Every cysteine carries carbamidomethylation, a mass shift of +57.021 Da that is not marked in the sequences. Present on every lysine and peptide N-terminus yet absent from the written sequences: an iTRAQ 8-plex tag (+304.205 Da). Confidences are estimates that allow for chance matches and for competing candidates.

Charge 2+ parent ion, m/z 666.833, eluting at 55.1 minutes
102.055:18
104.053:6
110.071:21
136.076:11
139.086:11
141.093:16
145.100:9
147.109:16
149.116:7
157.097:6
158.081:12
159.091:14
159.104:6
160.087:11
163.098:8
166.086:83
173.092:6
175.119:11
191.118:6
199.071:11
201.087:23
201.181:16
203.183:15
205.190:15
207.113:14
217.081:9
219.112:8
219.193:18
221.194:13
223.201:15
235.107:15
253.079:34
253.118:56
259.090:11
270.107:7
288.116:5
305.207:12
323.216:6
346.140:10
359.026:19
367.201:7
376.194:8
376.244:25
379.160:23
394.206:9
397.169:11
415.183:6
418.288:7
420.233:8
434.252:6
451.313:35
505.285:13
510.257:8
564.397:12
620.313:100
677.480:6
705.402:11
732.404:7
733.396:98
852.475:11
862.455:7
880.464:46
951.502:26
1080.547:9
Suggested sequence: AEDLFAESF (almost certain)
Bond coverage: 8 of 8
Taxon: Penaeus vannamei
Precursor neutral mass: 1331.651 Da
Termini: one end was not made by the enzyme
Order not fixed by the main ion series: none
Peak annotations:
102.055,imm E
166.086,y1
173.092,internal AE-CO
191.118,internal FA-CO
199.071,internal ES-H2O
201.087,internal AE
217.081,internal ES
219.112,internal FA
235.107,y2-H2O
253.118,y2
270.107,internal AES-H2O
288.116,internal AES
376.244,b1
505.285,b2
620.313,b3
705.402,a4
733.396,b4
862.455,b5-H2O
880.464,b5
951.502,b6
1080.547,b7

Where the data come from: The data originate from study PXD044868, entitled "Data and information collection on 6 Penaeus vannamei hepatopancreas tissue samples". Sample origin: Penaeus vannamei. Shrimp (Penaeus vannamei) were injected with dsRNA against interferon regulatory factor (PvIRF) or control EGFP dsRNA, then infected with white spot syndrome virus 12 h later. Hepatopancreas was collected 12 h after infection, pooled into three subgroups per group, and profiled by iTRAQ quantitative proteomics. Cleavage enzyme: trypsin. These spectra were measured on Q Exactive HF.